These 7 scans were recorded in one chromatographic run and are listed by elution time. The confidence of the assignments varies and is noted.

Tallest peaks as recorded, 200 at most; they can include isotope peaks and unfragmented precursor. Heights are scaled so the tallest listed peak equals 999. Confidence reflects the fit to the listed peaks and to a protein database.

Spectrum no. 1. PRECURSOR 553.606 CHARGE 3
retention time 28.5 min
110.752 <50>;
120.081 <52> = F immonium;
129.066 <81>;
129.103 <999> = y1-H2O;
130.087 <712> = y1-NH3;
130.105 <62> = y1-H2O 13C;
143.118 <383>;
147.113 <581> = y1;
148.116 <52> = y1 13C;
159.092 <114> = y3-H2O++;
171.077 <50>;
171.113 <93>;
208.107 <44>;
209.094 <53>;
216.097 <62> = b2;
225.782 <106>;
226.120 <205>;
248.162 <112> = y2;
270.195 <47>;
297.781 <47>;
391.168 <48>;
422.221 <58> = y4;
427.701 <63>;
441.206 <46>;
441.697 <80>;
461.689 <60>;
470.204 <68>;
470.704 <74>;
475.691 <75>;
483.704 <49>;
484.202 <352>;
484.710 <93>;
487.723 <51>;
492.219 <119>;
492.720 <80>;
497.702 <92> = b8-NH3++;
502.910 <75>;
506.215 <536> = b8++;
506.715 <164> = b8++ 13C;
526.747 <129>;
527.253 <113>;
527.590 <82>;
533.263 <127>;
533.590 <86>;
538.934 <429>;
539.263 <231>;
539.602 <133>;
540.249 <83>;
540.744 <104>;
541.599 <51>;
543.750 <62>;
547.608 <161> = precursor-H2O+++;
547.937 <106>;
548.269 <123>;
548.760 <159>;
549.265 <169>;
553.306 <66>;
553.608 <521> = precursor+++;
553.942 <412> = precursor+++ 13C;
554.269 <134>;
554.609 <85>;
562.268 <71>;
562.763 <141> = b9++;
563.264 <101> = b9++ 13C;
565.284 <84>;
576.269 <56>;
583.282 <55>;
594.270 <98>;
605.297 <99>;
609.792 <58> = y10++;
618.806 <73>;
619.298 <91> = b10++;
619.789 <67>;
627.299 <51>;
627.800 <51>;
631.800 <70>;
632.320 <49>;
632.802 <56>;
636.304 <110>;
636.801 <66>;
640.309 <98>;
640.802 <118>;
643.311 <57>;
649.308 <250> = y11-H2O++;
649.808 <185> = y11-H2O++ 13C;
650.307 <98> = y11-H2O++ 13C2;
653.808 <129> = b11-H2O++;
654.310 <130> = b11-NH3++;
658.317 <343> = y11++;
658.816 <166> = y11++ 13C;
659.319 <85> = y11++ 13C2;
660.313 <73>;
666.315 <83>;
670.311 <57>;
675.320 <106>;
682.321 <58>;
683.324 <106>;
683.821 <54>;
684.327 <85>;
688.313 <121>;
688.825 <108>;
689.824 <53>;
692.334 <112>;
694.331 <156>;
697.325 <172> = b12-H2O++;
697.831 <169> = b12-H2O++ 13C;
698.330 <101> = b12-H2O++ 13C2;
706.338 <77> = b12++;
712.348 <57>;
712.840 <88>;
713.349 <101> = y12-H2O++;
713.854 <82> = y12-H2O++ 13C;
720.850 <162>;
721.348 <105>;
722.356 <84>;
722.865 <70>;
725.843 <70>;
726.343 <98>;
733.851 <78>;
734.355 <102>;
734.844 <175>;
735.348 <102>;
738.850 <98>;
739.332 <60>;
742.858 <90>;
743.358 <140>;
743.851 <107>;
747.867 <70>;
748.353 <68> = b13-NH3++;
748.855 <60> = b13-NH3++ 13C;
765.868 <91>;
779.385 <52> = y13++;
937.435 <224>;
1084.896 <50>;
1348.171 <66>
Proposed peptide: TNKPQFQEIISSTK + a calcium ion in place of two protons (+37.947 Da) (site open), 90%

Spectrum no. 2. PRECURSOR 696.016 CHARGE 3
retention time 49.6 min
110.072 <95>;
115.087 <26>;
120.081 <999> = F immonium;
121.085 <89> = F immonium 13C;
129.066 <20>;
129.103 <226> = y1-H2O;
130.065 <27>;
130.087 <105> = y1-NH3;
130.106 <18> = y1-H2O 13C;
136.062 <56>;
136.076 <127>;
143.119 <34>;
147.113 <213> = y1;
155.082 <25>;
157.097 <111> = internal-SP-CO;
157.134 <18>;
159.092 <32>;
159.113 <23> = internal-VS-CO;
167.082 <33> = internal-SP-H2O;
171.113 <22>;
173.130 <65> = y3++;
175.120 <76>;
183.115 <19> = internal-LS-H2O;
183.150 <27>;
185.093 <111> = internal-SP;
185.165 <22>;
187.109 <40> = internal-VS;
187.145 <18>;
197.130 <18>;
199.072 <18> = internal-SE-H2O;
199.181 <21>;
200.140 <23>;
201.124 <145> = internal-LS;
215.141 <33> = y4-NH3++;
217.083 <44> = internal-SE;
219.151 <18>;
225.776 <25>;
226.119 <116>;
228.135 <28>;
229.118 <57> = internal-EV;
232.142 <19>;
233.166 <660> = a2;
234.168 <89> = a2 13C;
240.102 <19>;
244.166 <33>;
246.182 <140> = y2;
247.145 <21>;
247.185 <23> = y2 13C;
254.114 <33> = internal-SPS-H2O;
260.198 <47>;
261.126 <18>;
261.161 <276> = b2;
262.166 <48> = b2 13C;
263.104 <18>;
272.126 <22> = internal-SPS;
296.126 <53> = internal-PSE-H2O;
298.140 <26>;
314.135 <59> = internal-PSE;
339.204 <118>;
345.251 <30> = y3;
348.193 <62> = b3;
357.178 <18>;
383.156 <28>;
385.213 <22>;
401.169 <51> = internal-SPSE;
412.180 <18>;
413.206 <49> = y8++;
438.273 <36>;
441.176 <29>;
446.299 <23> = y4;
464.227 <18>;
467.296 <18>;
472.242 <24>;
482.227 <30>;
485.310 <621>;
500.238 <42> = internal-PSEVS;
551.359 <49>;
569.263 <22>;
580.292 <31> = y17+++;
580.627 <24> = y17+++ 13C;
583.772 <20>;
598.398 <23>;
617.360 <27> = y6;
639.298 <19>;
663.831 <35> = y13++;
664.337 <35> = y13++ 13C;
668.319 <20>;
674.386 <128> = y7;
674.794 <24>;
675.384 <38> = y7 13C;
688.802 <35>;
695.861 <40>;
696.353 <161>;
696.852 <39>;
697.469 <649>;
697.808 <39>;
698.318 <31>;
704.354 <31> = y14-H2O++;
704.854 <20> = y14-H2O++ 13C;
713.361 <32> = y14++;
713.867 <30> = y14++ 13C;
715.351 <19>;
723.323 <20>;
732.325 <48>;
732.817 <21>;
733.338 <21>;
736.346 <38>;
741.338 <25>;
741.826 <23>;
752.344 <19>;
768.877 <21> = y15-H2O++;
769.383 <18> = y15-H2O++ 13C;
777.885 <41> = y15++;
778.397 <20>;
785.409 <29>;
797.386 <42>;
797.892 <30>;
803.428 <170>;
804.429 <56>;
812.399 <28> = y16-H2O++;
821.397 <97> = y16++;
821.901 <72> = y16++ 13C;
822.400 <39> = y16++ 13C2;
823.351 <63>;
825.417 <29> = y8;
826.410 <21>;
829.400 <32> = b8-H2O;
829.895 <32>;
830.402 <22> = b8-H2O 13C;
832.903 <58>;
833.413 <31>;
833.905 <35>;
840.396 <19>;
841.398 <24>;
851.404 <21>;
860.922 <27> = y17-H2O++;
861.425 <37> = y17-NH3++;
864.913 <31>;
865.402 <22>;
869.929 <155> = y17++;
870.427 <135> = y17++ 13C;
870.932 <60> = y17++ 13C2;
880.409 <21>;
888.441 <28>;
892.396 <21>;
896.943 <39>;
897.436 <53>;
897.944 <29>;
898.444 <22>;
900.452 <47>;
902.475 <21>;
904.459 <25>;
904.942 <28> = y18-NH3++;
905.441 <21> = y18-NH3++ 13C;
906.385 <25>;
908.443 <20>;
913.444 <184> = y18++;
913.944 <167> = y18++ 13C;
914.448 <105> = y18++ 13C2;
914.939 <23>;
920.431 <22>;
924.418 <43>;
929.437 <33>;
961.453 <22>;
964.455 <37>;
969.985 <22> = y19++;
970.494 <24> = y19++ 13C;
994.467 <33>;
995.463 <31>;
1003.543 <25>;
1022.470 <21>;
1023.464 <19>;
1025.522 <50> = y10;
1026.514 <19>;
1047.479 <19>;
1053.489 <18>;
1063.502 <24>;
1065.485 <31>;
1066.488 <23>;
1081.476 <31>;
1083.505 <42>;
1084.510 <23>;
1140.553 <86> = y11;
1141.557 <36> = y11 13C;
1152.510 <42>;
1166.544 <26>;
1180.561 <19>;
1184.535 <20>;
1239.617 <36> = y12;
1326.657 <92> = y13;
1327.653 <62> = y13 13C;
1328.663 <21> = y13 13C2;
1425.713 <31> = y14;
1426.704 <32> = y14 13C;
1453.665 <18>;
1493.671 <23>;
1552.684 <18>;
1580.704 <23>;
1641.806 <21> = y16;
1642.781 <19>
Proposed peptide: FLSPSEVSVDTVEGGNTVVK with a sodium ion in place of a proton (+21.982 Da); the site is not settled, 90%

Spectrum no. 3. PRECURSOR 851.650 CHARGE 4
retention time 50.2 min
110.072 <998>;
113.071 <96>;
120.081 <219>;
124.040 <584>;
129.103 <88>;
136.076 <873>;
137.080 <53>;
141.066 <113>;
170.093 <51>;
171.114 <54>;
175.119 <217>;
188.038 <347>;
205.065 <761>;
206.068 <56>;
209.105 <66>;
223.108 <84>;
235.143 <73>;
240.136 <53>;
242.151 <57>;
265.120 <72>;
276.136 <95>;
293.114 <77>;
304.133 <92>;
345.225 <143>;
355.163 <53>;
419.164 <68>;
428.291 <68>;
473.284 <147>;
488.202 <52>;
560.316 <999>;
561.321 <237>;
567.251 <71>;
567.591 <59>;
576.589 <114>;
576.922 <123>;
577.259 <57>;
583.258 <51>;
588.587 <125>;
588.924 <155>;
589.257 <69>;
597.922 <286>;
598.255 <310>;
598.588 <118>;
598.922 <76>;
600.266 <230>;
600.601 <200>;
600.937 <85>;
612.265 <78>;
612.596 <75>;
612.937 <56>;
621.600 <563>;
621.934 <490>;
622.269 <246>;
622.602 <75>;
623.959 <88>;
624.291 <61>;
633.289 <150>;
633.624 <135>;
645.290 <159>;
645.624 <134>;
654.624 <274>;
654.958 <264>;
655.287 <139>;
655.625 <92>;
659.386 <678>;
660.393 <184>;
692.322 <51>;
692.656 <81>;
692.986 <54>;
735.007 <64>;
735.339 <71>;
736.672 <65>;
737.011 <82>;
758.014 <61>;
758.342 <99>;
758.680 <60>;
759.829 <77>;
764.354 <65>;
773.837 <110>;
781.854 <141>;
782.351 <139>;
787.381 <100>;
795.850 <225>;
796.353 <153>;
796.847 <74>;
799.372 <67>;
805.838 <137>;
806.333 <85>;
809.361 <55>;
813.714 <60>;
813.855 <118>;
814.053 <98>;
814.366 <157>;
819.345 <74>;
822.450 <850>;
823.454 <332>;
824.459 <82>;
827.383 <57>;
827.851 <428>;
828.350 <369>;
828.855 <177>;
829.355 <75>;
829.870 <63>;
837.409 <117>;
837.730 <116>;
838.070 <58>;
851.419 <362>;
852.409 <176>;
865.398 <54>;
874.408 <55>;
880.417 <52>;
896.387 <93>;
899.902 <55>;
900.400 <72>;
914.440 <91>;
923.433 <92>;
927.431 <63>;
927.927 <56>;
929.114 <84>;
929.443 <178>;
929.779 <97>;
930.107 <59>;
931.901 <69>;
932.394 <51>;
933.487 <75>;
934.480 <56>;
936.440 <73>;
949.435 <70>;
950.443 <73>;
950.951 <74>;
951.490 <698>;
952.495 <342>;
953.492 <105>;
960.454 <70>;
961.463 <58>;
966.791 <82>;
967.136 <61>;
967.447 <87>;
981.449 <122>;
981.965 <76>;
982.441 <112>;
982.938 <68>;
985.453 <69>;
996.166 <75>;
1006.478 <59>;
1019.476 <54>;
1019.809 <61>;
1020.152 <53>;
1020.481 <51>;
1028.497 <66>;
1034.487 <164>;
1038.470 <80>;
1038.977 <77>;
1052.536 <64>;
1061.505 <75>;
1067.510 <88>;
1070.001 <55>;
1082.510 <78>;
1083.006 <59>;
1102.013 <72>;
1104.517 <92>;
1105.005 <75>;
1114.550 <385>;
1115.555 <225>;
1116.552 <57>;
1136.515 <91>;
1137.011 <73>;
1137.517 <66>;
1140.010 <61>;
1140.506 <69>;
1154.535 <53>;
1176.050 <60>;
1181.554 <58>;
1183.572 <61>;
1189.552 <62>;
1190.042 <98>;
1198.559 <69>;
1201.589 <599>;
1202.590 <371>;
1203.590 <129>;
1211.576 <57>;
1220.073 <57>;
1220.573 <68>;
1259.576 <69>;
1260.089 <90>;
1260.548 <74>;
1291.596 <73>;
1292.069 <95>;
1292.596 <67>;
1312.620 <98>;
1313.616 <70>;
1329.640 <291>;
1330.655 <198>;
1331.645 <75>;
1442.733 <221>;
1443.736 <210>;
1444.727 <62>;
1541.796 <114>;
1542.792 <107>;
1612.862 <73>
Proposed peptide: none found

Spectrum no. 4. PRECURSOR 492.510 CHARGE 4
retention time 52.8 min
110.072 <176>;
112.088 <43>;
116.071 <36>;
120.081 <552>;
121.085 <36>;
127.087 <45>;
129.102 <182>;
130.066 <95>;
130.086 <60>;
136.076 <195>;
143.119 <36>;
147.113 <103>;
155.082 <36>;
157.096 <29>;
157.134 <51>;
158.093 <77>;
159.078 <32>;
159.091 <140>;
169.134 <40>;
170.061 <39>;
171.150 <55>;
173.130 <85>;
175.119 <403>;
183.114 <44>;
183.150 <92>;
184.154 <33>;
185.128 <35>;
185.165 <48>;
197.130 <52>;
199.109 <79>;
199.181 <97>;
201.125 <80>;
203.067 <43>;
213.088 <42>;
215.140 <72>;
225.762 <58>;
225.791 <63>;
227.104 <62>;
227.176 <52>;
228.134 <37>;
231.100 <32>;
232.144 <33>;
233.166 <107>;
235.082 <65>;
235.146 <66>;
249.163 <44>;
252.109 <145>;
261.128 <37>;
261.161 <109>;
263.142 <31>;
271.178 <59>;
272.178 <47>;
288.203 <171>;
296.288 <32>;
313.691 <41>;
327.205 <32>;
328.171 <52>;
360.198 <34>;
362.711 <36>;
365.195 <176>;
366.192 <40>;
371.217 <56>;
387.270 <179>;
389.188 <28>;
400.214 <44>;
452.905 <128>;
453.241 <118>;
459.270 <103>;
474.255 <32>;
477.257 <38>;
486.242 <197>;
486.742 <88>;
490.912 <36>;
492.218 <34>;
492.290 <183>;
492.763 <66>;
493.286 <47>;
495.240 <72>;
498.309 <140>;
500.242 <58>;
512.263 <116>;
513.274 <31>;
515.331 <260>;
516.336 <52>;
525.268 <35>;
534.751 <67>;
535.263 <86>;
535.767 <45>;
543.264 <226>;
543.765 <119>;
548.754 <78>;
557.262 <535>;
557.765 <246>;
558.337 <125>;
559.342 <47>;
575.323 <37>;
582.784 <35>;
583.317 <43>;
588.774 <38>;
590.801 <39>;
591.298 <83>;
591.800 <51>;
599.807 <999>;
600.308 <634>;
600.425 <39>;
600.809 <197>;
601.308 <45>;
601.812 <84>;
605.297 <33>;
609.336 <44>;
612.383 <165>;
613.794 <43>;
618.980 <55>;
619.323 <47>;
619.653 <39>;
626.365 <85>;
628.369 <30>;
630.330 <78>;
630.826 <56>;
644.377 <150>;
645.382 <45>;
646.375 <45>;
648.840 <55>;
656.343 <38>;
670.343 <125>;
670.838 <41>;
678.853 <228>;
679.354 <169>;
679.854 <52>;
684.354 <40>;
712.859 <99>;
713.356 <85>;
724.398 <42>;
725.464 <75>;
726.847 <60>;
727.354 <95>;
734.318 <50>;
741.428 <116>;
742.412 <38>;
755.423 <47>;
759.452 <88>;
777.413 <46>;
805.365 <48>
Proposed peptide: no reliable match

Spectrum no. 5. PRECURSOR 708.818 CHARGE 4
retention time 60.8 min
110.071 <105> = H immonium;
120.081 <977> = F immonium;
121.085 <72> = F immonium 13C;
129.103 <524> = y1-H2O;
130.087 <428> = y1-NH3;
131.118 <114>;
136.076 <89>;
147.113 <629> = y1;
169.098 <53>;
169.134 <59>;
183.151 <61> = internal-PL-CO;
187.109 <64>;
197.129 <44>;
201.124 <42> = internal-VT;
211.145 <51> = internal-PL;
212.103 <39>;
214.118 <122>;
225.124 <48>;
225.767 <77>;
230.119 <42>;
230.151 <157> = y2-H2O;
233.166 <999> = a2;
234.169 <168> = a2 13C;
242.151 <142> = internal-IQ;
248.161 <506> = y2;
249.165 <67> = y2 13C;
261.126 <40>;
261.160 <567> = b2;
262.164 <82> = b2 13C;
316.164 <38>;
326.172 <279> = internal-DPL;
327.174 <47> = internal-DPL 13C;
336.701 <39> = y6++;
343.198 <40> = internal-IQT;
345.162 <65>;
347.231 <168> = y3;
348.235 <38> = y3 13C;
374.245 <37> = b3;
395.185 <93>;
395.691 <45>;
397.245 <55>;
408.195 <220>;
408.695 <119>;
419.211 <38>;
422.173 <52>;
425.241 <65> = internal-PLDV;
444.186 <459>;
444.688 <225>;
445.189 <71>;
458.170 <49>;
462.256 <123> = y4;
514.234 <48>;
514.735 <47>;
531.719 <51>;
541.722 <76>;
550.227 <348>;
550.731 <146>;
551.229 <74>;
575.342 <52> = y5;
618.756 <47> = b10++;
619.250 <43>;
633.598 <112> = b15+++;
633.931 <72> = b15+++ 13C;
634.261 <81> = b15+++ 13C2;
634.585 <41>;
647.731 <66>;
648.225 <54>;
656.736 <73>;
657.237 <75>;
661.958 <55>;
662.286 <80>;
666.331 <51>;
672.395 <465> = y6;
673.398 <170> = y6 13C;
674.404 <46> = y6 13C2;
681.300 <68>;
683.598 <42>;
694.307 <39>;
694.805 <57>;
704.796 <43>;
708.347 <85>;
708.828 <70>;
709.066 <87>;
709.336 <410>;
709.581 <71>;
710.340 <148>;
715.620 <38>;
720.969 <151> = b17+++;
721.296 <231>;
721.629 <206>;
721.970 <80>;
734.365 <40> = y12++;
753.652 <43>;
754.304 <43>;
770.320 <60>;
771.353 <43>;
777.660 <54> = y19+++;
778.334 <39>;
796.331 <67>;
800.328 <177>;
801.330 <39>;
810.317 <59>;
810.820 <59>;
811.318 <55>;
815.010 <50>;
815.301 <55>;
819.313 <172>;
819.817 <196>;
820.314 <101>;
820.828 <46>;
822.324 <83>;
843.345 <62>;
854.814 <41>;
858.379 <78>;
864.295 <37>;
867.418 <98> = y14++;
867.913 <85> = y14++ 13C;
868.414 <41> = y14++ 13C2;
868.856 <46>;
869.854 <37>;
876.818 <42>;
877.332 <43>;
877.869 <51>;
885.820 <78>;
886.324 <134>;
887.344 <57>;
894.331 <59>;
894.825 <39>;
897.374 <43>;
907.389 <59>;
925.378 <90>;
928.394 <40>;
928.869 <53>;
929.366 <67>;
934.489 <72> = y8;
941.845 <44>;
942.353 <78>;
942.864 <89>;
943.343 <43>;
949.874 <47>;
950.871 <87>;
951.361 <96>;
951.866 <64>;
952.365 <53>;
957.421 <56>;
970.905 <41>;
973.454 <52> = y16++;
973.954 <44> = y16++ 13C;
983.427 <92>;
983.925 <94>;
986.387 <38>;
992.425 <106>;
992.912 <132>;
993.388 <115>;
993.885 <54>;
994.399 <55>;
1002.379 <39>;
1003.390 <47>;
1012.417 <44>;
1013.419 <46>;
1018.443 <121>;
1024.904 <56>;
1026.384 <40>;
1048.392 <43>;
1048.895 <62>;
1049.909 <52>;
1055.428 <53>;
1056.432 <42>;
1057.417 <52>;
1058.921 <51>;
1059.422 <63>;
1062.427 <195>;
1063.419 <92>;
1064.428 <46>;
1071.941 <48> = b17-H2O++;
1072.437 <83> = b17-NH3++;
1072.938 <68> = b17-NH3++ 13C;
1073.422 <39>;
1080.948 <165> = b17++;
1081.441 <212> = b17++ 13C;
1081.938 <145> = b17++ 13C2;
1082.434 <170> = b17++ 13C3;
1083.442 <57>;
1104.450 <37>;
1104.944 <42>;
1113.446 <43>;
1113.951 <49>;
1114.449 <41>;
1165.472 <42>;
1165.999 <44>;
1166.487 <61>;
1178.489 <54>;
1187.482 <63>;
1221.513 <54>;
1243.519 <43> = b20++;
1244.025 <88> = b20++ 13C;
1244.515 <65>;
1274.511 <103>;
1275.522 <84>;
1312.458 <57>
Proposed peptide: LFIQTMDPDHEDRFDFDPLDVTK with a calcium ion in place of two protons (+37.947 Da) (unlocalised), 80%; alternatively IFIQTMDPDHEDRFDFDPLDVTK, carrying a calcium ion in place of two protons (+37.947 Da) at an undetermined site, 10%
Leucine and isoleucine cannot be told apart here.

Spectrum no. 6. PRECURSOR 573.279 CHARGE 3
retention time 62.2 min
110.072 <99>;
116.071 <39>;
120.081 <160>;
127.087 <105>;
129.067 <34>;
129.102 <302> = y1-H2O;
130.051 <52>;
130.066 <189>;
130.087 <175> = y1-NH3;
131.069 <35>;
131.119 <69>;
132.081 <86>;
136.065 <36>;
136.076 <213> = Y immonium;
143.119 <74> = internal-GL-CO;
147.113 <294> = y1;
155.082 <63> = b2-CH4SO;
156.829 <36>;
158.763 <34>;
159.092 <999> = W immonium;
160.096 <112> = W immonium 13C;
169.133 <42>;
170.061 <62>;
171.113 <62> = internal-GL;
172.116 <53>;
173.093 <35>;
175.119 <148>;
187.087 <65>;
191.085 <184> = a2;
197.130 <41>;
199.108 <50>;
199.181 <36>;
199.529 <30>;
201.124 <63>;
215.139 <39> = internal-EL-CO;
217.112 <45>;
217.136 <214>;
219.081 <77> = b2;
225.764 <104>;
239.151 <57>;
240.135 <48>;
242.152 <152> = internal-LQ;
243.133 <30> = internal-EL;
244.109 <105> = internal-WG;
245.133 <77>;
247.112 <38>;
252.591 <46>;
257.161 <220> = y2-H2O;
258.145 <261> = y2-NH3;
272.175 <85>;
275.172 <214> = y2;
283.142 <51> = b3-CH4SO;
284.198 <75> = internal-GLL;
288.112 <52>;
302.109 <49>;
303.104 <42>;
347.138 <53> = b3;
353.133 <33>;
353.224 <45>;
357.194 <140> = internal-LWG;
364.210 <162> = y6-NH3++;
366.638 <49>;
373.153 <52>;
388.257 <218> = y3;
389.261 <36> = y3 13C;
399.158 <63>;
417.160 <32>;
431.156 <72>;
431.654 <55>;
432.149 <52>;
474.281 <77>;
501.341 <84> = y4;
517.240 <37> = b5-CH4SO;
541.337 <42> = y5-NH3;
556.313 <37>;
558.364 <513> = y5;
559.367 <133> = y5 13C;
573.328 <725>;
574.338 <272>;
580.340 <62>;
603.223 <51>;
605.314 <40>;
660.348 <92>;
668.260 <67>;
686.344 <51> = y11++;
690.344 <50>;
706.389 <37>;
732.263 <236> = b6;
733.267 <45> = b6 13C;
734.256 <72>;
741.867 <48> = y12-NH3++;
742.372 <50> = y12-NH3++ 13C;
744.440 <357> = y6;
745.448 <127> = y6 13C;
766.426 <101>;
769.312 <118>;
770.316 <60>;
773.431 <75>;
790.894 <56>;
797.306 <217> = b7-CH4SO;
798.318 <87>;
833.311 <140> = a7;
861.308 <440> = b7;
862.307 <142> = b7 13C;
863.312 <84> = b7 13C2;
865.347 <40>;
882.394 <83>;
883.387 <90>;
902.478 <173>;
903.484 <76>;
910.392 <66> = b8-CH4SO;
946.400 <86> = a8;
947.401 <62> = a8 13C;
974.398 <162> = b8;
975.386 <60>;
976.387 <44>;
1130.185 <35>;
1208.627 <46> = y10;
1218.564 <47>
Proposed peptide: M(ox)AQYAEELWGLLQK and a sodium ion in place of a proton (+21.982 Da), position not fixed by the fragments, 90%

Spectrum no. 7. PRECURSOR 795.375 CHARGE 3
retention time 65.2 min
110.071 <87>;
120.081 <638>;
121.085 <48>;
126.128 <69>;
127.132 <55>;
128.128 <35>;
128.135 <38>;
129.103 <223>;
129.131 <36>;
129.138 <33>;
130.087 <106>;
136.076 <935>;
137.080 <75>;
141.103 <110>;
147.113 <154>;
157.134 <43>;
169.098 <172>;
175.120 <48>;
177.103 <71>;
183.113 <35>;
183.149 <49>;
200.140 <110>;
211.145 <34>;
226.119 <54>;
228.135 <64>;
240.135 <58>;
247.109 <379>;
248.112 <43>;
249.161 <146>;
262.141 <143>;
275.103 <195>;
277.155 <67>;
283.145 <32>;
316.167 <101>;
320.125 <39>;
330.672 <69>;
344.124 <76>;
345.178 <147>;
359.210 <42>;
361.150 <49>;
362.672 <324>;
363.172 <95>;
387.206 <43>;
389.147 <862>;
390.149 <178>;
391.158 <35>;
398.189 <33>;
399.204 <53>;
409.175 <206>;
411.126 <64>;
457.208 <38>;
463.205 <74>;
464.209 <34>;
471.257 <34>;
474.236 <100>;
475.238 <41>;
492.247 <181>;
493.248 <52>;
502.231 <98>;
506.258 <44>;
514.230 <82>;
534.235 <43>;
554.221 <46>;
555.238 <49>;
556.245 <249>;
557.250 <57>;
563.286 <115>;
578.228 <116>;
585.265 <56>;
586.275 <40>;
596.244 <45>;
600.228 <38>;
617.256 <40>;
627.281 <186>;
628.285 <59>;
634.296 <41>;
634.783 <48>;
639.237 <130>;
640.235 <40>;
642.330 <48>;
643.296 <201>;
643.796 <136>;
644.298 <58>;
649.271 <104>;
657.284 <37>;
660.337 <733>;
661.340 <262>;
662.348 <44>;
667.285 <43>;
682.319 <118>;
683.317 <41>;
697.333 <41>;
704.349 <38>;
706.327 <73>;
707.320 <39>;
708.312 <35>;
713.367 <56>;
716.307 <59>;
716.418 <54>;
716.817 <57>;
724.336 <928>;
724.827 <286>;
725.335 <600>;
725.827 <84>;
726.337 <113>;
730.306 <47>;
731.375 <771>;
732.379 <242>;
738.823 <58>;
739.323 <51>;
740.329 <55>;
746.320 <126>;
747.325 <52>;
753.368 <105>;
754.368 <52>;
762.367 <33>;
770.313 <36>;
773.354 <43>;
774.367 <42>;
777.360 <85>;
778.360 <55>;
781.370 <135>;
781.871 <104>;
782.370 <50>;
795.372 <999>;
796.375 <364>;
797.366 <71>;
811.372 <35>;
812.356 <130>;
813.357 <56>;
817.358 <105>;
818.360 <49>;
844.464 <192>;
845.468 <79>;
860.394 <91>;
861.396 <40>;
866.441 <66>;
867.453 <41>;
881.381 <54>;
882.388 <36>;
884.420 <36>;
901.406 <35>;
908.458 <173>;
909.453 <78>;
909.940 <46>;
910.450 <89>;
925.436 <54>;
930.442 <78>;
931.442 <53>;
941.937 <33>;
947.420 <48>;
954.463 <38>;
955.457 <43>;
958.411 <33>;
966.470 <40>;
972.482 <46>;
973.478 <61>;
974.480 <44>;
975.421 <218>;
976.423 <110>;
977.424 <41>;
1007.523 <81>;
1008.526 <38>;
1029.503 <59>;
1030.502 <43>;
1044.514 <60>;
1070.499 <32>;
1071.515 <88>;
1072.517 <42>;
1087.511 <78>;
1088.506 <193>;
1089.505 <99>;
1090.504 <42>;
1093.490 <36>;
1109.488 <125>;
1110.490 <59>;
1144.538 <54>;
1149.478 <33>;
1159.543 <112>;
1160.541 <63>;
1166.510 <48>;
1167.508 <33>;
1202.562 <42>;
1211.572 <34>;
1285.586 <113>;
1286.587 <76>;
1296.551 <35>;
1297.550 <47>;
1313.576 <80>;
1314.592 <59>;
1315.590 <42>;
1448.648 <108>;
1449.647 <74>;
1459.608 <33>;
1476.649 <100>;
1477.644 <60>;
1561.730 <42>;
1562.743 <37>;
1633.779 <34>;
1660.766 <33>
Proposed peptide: unassigned

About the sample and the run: Digestion: trypsin. Spectra were acquired by HCD fragmentation.